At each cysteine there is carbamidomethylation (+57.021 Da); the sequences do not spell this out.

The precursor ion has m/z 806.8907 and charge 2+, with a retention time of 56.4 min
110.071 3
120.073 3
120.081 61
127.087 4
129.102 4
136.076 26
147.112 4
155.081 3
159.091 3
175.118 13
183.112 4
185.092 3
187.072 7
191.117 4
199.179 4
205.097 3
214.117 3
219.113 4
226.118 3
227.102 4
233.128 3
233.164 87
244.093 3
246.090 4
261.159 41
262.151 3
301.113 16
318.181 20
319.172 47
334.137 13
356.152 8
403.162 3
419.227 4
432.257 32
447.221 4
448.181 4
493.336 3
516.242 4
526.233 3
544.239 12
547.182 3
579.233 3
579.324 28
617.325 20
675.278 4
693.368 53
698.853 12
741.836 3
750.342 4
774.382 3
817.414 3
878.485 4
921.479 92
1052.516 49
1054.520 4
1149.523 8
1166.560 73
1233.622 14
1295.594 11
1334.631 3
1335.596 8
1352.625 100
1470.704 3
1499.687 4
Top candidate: LFGENMDLNFLGSR
Posterior probability: 0.99
PTMs: none
Elemental formula: C71H109N19O22S
Calculated mass: 1611.7715 Da
Precursor error: -2.9 ppm
Matched intensity: 82%
From protein: E3 ubiquitin-protein ligase MGRN1 (MGRN1, O60291)
Peak labels:
110.071 3 unassigned
120.073 3 unassigned
120.081 61 immonium F
127.087 4 unassigned
129.102 4 unassigned
136.076 26 unassigned
147.112 4 unassigned
155.081 3 unassigned
159.091 3 unassigned
175.118 13 y(1)
183.112 4 unassigned
185.092 3 unassigned
187.072 7 int GE
191.117 4 unassigned
199.179 4 unassigned
205.097 3 int FG
214.117 3 unassigned
219.113 4 unassigned
226.118 3 unassigned
227.102 4 unassigned
233.128 3 unassigned
233.164 87 a(2)
244.093 3 int EN
246.090 4 int NM
261.159 41 b(2)
262.151 3 y(2)
301.113 16 int GEN
318.181 20 b(3)
319.172 47 y(3)
334.137 13 int FGE
356.152 8 unassigned
403.162 3 unassigned
419.227 4 a(4)
432.257 32 y(4)
447.221 4 b(4)
448.181 4 int FGEN
493.336 3 unassigned
516.242 4 unassigned
526.233 3 unassigned
544.239 12 b(5)-NH3
547.182 3 unassigned
579.233 3 unassigned
579.324 28 y(5)
617.325 20 unassigned
675.278 4 b(6)-NH3
693.368 53 y(6)
698.853 12 unassigned
741.836 3 y(13)-NH3++
750.342 4 y(13)++
774.382 3 unassigned
817.414 3 unassigned
878.485 4 unassigned
921.479 92 y(8)
1052.516 49 y(9)
1054.520 4 unassigned
1149.523 8 y(10)-NH3
1166.560 73 y(10)
1233.622 14 unassigned
1295.594 11 y(11)
1334.631 3 unassigned
1335.596 8 y(12)-NH3
1352.625 100 y(12)
1470.704 3 unassigned
1499.687 4 y(13)

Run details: The sample was taken from Homo sapiens. Fragmentation technique: HCD.